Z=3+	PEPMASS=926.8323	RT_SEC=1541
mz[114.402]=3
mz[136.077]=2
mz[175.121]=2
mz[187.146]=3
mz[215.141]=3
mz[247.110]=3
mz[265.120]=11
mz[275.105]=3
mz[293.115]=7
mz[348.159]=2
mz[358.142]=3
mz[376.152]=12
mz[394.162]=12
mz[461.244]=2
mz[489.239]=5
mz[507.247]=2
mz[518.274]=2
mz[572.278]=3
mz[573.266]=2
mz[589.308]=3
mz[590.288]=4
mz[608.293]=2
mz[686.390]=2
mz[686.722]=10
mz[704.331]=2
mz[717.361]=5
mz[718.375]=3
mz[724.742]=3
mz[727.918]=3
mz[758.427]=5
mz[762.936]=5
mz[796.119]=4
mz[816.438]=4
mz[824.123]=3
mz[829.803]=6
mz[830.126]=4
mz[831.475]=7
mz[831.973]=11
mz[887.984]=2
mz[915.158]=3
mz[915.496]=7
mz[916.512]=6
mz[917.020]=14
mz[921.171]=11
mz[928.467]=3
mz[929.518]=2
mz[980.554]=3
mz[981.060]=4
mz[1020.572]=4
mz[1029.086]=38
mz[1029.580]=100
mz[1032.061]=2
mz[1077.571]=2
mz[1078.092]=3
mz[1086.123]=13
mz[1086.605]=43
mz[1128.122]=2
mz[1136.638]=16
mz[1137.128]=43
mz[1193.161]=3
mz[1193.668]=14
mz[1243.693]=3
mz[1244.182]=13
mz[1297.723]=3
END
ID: EYTLTNPQGLHARPASLLVQAAGQSR
ID confidence: firm
Chemical formula: C120H196N38O38 | Theoretical neutral mass: 2777.4573 Da | Share of listed intensity explained: 39% | Protein: Phosphocarrier protein HPr (DEACI_3464, A0A8S0VYH7) | Protein's organism: Acididesulfobacillus acetoxydans | Order not shown by the fragments: E1-Y2, G9-L10, A12-R13, P14-L17, A22-S25
Fragment ions:
Imm-Y 136.077
y1 175.121
a2 265.120
b2-H2O 275.105
b2 293.115
b3-H2O 376.152
b3 394.162
b4-H2O 489.239
b4 507.247
y5 518.274
y6-NH3 572.278
y6 589.308
b5-H2O 590.288
b5 608.293
b6-H2O 704.331
y7 717.361
y15 2+ 762.936
y8 816.438
y16 2+ 831.475
y16 2+ isotope 831.973
y18 2+ 916.512
y18 2+ isotope 917.020
y9 929.518
y19 2+ 980.554
y19 2+ isotope 981.060
y20-NH3 2+ 1020.572
y20 2+ 1029.086
y21-NH3 2+ 1077.571
y22-NH3 2+ 1128.122
y22 2+ 1136.638
y23 2+ 1193.161
y24 2+ 1243.693
y13 1297.723

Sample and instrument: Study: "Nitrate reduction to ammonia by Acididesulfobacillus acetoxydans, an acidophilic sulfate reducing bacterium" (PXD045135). This one is from Acididesulfobacillus acetoxydans. Experimental condition: strain: DSM 29876; material: cells; medium: anoxic basal medium with glycerol and yeast extract; time: mid-exponential phase; treatment: nitrate as electron acceptor (20 mM nitrate). Protease: trypsin. Instrument: Orbitrap Exploris 480 (fragmentation by HCD).